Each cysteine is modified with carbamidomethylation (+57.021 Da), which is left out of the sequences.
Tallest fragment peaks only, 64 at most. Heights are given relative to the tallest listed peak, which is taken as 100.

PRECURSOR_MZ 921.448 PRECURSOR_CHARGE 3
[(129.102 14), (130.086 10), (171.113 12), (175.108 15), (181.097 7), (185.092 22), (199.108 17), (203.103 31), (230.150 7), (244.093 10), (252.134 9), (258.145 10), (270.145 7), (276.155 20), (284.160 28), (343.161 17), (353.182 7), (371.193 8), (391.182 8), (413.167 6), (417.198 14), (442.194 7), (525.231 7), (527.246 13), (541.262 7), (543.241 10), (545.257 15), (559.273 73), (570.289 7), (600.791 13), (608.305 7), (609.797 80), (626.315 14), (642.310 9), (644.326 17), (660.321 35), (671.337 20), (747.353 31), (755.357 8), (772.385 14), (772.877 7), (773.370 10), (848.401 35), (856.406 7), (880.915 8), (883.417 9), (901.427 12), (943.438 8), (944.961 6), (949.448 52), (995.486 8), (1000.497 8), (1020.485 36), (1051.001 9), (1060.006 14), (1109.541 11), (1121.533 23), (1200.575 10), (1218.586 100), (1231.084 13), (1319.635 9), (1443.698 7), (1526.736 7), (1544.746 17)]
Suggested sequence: TTVDQVETKPESGATPTATTSTPADEK - 0.99
Calculated mass: 2761.3141 Da | Intensity explained: 91% | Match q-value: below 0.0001 | Observed mass: 2761.322 Da
Assigned peaks: y1-H2O = 129.102, y1-NH3 = 130.086, internal-TP-CO = 171.113, a2 = 175.108, internal-TP-H2O = 181.097, b2-H2O = 185.092, internal-TP = 199.108, b2 = 203.103, internal-TK = 230.150, internal-DQ = 244.093, internal-ATP-H2O = 252.134, y2-H2O = 258.145, internal-ATP = 270.145, y2 = 276.155, b3-H2O = 284.160, internal-VDQ = 343.161, internal-ATPT = 371.193, y3 = 391.182, internal-PADE = 413.167, b4 = 417.198, internal-PESGA = 442.194, b5-H2O = 527.246, y5-H2O = 541.262, internal-PESGAT = 543.241, b5 = 545.257, y5 = 559.273, y12-H2O++ = 600.791, y12++ = 609.797, b6-H2O = 626.315, y6-H2O = 642.310, b6 = 644.326, y6 = 660.321, y7 = 747.353, b7-H2O = 755.357, b15++ = 772.877, b7 = 773.370, y8 = 848.401, b8-H2O = 856.406, y18++ = 880.915, y19++ = 944.961, y9 = 949.448, y20++ = 995.486, y10 = 1020.485, y21-H2O++ = 1051.001, y21++ = 1060.006, y22++ = 1109.541, y11 = 1121.533, y12-H2O = 1200.575, y12 = 1218.586, y24++ = 1231.084, y13 = 1319.635, b14 = 1443.698, b15-H2O = 1526.736, b15 = 1544.746

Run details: The study covers Sulfurospirillum multivorans and Sulfurospirillum cavolei NBRC 109482. Conditions of this sample: material: cells; extract: crude extract, short SDS gel cleanup. Digestion: trypsin. For these measurements the instrument was Orbitrap Fusion and fragmentation was done by HCD.